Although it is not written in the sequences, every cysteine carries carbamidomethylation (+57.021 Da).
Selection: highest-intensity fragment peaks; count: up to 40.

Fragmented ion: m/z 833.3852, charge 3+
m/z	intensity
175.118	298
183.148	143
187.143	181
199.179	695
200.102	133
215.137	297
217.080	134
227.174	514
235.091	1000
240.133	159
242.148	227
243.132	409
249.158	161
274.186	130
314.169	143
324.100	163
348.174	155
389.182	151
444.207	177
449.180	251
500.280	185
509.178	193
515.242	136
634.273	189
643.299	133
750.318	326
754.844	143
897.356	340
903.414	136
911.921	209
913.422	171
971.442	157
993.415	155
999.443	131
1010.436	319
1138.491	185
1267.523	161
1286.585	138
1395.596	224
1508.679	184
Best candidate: YCGQLQM[Oxidation]IQEQISNLEAQITD (99%)
Mods: oxidation on M7
Formula: C104H168N28O39S2
Cleavages seen: 10 of 20
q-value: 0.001
Identified fragments: 217.08 is y2-H2O; 235.09 is y2; 314.17 is internal LEA; 324.10 is b2; 348.17 is y3; 389.18 is internal LQM[Oxidation]; 444.21 is internal SNLE; 509.18 is b4; 750.32 is b6; 897.36 is b7; 993.42 is b8-NH3; 1010.44 is b8; 1138.49 is b9; 1395.60 is b11; 1508.68 is b12

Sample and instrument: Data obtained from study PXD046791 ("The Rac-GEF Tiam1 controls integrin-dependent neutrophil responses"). The sample material stems from Mus musculus. The study asks how the Rac-GEF Tiam1 controls neutrophil adhesion, migration and effector responses. Proteins binding nucleotide-free GST-Rac1-G15A were pulled down from fMLP-stimulated wild type and Tiam1 knockout mouse neutrophils and identified by mass spectrometry. The sample: material: neutrophils; treatment: fMLP; bait GST-Rac1-G15A; extract: GST-Rac1-G15A pull-down, high-pH reversed-phase fractions. The peptides result from digestion with trypsin. For these measurements the instrument was Orbitrap Fusion Lumos and fragmentation was done by HCD.